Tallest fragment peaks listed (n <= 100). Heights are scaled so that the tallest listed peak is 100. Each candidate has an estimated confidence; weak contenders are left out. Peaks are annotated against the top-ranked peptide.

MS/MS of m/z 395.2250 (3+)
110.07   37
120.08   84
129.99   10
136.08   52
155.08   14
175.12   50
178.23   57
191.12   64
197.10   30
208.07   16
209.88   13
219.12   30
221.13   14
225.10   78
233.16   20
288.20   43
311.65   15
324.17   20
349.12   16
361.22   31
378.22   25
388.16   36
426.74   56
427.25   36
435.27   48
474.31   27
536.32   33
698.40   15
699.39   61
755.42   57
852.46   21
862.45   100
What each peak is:
imm H	110.07
imm F	120.08
y1	175.12
a2	191.12
b2	219.12
internal SH	225.10
y3	361.22
y7++	378.22
y8++	426.74
y4	474.31
y6	698.40
y7	755.42
y8	852.46
Shortlist:
1. AFLPGSHISVR (99%)
PTMs: none
Chemical formula: C54H86N16O14
Mass error: +1.9 ppm
Share of listed intensity explained: 48%
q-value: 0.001
Precursor neutral mass: 1182.653 Da
Order taken from the database: A1-F2, S6-H7, S9-V10

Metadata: The analysed material came from Pyropia haitanensis. Recorded for this sample: material: thalli; treatment: desiccation to 5% relative water content. The protein sample was treated with trypsin for digestion. Instrument: Orbitrap Fusion Lumos (fragmentation by HCD).